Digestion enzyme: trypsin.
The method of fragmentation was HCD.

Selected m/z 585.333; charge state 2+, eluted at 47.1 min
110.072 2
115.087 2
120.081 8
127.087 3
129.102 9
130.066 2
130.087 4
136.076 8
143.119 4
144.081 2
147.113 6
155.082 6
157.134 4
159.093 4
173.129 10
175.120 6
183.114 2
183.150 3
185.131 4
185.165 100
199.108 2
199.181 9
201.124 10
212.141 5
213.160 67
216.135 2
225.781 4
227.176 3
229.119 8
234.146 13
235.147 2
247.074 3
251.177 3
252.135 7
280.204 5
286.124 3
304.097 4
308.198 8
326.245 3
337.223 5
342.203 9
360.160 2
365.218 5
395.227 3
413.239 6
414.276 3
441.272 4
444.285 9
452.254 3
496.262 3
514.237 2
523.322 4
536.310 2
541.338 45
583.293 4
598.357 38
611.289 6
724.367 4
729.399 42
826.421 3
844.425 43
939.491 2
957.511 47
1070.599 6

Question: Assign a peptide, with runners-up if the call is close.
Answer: VLLDMGPPISK
Confidence in the match: 0.99

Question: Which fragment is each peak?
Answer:
127.09  internal GP-CO
129.10  y1-H2O
130.09  y1-NH3
147.11  y1
155.08  internal GP
173.13  internal IS-CO
183.11  internal IS-H2O
185.17  a2
199.18  internal LL-CO
201.12  internal IS
213.16  b2
216.14  y2-H2O
227.18  internal LL
229.12  internal LD
234.15  y2
235.15  y2 isotope
247.07  internal DM
252.14  internal GPP
286.12  internal MGP
304.10  internal DMG
308.20  internal PPI
326.25  b3
342.20  internal LLD
360.16  internal LDM
365.22  internal GPPI
395.23  internal PPIS
441.27  b4
444.29  y4
523.32  y5-H2O
541.34  y5
598.36  y6
729.40  y7
826.42  y8-H2O
844.43  y8
957.51  y9
1070.60  y10

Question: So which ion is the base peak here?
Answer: The signal at m/z 185.165 is annotated a2: the first 2 residues (VL), charge 1+, minus CO.

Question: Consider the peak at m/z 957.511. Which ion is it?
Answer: m/z 957.511: y9, the last 9 residues (LDMGPPISK), charge 1+.

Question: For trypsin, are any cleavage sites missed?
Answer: Count: 0.